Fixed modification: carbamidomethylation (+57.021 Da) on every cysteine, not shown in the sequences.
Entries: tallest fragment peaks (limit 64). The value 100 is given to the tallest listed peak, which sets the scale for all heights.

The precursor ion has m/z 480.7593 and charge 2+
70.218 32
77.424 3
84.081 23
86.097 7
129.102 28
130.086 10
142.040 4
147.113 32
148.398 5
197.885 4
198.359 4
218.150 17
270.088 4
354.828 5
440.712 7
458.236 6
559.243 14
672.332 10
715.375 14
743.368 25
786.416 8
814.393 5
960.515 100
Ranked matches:
#1 RDSEALAAK [99%]
Mass error: +0.5 ppm; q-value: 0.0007; Source protein: Asparagine synthetase B (SAMN05444388_10314, A0A1M5KC50); Species: Flavobacterium johnsoniae
Labelled peaks:
960.515: parent
147.113: y1
129.102: y1-H2O
743.368: b7
84.081: imm. K-NH3
218.150: y2
559.243: b5
715.375: a7
130.086: y1-NH3
672.332: b6
86.097: imm. L/I

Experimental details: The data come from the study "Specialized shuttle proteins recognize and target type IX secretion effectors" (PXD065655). Taxon: Flavobacterium johnsoniae. Conditions of this sample: strain: CJ1827 (streptomycin-resistant derivative of ATCC 17061); material: cell lysate; medium: Casitone Yeast Extract (CYE); extract: anti-GFP co-immunoprecipitation after DSSO cross-linking. Digestion: trypsin. Acquisition instrument: Q Exactive Plus. Fragments with a clear isotope pattern were recalculated as singly charged ions.